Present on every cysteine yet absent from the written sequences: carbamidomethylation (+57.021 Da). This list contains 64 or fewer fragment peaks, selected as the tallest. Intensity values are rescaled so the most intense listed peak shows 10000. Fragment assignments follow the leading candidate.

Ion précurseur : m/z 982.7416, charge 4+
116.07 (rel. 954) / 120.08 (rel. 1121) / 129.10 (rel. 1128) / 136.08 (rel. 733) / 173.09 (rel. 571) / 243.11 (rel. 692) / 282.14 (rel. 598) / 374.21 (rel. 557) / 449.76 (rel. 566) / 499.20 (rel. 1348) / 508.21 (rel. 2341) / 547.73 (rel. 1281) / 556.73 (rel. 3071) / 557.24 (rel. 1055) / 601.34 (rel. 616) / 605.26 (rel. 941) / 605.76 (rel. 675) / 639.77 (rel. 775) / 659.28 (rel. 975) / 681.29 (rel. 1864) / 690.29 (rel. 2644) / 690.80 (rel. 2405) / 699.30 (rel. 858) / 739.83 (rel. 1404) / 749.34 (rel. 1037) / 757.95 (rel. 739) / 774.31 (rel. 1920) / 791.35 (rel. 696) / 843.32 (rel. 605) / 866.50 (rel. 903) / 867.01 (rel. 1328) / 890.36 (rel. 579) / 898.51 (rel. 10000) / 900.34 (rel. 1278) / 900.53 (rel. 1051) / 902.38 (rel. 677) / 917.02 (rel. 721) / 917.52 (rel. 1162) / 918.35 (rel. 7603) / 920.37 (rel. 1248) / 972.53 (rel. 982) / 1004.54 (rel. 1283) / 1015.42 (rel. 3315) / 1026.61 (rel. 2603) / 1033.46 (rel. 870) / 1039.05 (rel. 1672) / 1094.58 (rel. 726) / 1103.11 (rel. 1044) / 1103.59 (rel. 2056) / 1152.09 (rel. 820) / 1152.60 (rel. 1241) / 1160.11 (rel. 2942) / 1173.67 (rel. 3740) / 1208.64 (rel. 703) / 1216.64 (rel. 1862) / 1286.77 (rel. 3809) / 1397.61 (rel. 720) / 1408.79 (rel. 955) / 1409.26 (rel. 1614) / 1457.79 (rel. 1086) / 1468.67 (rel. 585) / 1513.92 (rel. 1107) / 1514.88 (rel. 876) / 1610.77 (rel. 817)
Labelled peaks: y3 at 374.21, y5 at 601.34, y8 at 898.51, y8 2+ at 449.76, y9 at 1026.61, y10 at 1173.67, y11 at 1286.77, y13 at 1514.88, y13 2+ at 757.95, y16 2+ at 917.52, y18 2+ at 1039.05, y19 2+ at 1103.11, y20 2+ at 1160.11, y21 2+ at 1216.64, b7 at 659.28, b8 at 774.31, b10 at 918.35, b11 at 1015.42, b11 2+ at 508.21, b12 2+ at 556.73, b13 2+ at 605.26, b15 at 1397.61, b15 2+ at 699.30, y19-NH3 2+ at 1094.58, b9-H2O at 843.32, b10-H2O at 900.34, b11-H2O 2+ at 499.20, b12-H2O 2+ at 547.73, b14-H2O 2+ at 639.77, b15-H2O 2+ at 690.29, b15-NH3 2+ at 690.80, b16-H2O 2+ at 739.83, a10 at 890.36, NQ internal at 243.11, PPS internal at 282.14, imm F at 120.08
Putative peptide: GSGRGEDDSGPPPSTVINQNETFAN[+0.9840]IIFKPTVVQQAR (60%); alternatively GSGRGEDDSGPPPSTVINQN[+0.9840]ETFANIIFKPTVVQQAR (25%)
Positional isomers that this scan does not fully resolve.
Protein: Inter-alpha-trypsin inhibitor heavy chain H5 (ITIH5, Q86UX2) | Position in protein: 212-248

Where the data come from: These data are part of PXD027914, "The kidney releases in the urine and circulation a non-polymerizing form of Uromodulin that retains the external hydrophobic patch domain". The sample was taken from Homo sapiens. Digest: trypsin. Ions fragmented via HCD.